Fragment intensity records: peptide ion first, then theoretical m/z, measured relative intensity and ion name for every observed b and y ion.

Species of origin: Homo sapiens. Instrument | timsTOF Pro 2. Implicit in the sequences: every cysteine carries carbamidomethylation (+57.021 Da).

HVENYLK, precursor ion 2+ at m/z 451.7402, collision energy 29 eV
237.135	100	b2
260.197	60	y2
366.177	16	b3
423.260	63	y3
480.220	99	b4
643.283	35	b5
666.346	65	y5
765.414	68	y6

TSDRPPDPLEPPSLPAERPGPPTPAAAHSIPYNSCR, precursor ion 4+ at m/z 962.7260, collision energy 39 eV
490.246	100	b9(2+)
536.225	17	y4
567.261	57	y9(2+)
751.878	22	b14(2+)
769.348	17	b7
796.341	17	y6
979.484	38	b9
1108.527	17	b10
1322.158	19	y25(2+)
1322.672	76	b26(2+)
1358.190	40	b27(2+)
1370.685	74	y26(2+)

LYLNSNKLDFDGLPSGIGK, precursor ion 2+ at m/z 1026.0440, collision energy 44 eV
374.240	56	y4
461.272	60	y5
558.325	41	y6
728.430	100	y8
833.452	63	b7
946.536	24	b8
990.525	41	y10
1061.563	57	b9
1218.636	17	y12
1323.658	54	b11
1346.731	35	y13
1380.679	33	b12

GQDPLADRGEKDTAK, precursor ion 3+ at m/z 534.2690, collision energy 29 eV
301.114	22	b3
319.198	22	y3
427.212	22	b8(2+)
434.225	33	y4
452.746	23	y8(2+)
511.251	9	b5
545.778	40	y10(2+)
562.320	14	y5
602.320	33	y11(2+)
650.846	100	y12(2+)
708.360	42	y13(2+)
748.384	4	y7
904.485	7	y8
1019.512	3	y9
1090.549	12	y10
1203.633	9	y11

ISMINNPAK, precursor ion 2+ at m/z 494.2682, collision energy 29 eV
315.203	88	y3
332.164	32	b3
429.246	76	y4
543.289	59	y5
559.291	17	b5
656.373	100	y6
770.387	38	b7
787.413	94	y7
874.445	97	y8